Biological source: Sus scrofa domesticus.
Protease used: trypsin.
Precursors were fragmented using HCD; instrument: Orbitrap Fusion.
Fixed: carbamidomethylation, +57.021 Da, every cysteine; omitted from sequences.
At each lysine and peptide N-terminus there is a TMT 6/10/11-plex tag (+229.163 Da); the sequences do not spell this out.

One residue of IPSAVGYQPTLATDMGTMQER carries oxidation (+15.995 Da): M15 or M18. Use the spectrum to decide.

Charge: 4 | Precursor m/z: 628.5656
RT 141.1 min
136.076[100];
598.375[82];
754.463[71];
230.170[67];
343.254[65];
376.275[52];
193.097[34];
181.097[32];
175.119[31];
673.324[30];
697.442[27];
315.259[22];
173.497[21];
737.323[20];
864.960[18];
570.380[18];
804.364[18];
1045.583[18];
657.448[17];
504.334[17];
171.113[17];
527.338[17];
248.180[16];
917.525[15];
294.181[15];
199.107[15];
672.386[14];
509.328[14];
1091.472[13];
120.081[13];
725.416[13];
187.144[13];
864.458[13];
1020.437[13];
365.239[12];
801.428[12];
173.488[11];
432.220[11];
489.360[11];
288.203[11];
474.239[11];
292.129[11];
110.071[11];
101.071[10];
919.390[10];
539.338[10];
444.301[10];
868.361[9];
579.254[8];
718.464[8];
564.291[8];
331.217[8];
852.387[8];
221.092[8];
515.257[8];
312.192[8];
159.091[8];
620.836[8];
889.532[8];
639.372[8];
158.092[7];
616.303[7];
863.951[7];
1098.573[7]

What is seen for y4 at 579.254 and y6 at 737.323 fits M18 and does not fit M15. So it is M18: IPSAVGYQPTLATDMGTM(ox)QER.

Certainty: near certain, 99%
Fragment ions: 175.119 -> y1, 432.220 -> y3, 579.254 -> y4, 737.323 -> y6, 868.361 -> y7, 343.254 -> b1, 527.338 -> b3, 598.375 -> b4, 697.442 -> b5, 754.463 -> b6, 917.525 -> b7, 1045.583 -> b8, 158.092 -> y1-NH3, 515.257 -> y4-CH4SO, 616.303 -> y5-CH4SO, 673.324 -> y6-CH4SO, 804.364 -> y7-CH4SO, 919.390 -> y8-CH4SO, 1020.437 -> y9-CH4SO, 1091.472 -> y10-CH4SO, 509.328 -> b3-H2O, 315.259 -> a1, 570.380 -> a4, 889.532 -> a7, 171.113 -> int AV, 181.097 -> int PT-H2O, 193.097 -> int GY-CO, 199.107 -> int PT, 221.092 -> int GY, 292.129 -> int YQ, 294.181 -> int PTL-H2O, 312.192 -> int PTL, 101.071 -> immonium Q, 136.076 -> immonium Y, 230.170 -> intact tag